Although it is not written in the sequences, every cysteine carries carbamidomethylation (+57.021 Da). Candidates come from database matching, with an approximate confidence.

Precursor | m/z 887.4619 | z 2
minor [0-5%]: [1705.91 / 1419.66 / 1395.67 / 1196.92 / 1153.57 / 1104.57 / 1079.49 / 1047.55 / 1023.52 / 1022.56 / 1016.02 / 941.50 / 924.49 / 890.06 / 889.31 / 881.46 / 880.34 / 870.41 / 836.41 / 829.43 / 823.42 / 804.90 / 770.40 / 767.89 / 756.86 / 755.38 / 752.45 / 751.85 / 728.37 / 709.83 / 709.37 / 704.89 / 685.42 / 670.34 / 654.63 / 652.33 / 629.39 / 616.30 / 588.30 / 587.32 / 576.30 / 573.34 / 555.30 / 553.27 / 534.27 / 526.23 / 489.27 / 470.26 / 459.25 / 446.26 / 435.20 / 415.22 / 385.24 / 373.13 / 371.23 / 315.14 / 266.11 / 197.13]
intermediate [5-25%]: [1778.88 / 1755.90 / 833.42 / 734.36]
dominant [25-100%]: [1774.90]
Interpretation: QILDEAGK[hydroxyisobutyryl]VGELCAGK, fairly high, 90%
Modified residues: hydroxyisobutyrylation on K8
Elemental formula: C75H128N20O27S
Calculated monoisotopic mass: 1772.8978 Da
Mass error: +6.4 ppm
Intensity explained: 15%
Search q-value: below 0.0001
Organism: Mus musculus
Neutral mass: 1772.909 Da
Residues whose order the peaks leave open: G10-L12, C13-K16
What each peak is:
y4: 435.20
b4: 470.26
y11(2+): 588.30
b6-H2O: 652.33
b6: 670.34
y7: 734.36
y15(2+): 823.42
y8: 833.42
b8: 941.50
b9-H2O: 1022.56
b9-NH3: 1023.52
y9: 1047.55
y10: 1104.57
y13: 1419.66

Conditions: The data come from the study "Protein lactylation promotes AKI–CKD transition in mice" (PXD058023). Sample organism: Mus musculus. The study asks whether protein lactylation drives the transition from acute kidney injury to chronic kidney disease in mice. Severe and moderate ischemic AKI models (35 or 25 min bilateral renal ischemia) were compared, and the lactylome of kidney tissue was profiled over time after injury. Sample conditions: material: kidney. The protein sample was treated with trypsin for digestion. Instrument of acquisition: timsTOF Pro. The software merged each recognised isotope cluster into one peak at charge 1.